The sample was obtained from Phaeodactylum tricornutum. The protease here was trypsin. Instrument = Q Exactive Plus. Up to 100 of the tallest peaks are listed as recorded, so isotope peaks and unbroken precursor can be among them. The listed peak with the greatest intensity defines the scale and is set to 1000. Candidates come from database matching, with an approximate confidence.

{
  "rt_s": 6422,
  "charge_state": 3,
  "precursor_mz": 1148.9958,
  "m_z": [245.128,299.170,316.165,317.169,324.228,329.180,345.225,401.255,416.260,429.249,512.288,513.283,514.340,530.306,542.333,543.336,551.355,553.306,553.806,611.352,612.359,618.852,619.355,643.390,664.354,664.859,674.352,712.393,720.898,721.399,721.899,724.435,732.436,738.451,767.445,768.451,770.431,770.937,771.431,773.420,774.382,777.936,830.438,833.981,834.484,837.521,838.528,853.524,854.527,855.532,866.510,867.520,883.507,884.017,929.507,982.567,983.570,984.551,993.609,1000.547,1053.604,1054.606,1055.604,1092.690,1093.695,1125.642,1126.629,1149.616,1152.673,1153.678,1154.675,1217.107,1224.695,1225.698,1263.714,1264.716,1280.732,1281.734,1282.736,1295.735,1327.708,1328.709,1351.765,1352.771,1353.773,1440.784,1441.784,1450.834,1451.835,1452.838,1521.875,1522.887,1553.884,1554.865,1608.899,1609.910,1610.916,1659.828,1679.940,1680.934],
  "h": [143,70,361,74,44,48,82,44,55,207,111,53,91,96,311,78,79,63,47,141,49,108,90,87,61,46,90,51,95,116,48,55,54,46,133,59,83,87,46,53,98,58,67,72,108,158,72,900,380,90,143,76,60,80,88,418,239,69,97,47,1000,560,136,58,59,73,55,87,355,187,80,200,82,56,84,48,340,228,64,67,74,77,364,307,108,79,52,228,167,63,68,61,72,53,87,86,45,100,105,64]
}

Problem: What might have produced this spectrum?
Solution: ILPFAPVVGVVSTC(+57.02)LLVASAVAQVAEPILNAGLR
Conf.: almost certain, 99%

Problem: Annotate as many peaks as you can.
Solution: internal PF 245.13, internal VAQ 299.17, internal PFA 316.17, internal PFA 13C 317.17, b3 324.23, internal VASA 329.18, y3 345.23, y4 416.26, internal LPFA 429.25, internal PFAPV 512.29, y5-NH3 513.28, a5 514.34, y5 530.31, b5 542.33, b5 13C 543.34, internal PVVGVV 551.36, internal PFAPVV 611.35, internal PFAPVV 13C 612.36, y6 643.39, b7 738.45, b8 837.52, b8 13C 838.53, y8 853.52, y8 13C 854.53, y8 13C2 855.53, y9 982.57, y9 13C 983.57, b10 993.61, y10 1053.60, y10 13C 1054.61, y10 13C2 1055.60, b11 1092.69, b11 13C 1093.70, y11 1152.67, y11 13C 1153.68, y11 13C2 1154.68, y12-NH3 1263.71, y12-NH3 13C 1264.72, y12 1280.73, y12 13C 1281.73, y12 13C2 1282.74, y26-H2O++ 1295.74, y13 1351.77, y13 13C 1352.77, y13 13C2 1353.77, b14 1440.78, b14 13C 1441.78, y14 1450.83, y14 13C 1451.84, y14 13C2 1452.84, y15 1521.88, y15 13C 1522.89, b15 1553.88, y16 1608.90, y16 13C 1609.91, y16 13C2 1610.92, y17 1679.94, y17 13C 1680.93

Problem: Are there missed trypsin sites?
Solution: No missed cleavages.

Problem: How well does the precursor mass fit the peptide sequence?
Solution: Since the calculated m/z is 1148.9932, the error works out to +2.2 ppm.

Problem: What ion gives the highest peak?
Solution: Assignment for m/z 1053.604: y10, i.e. the last 10 residues (AEPILNAGLR), charge 1+.

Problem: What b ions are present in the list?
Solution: b3, b5, b7, b8, b10, b11, b14 and b15.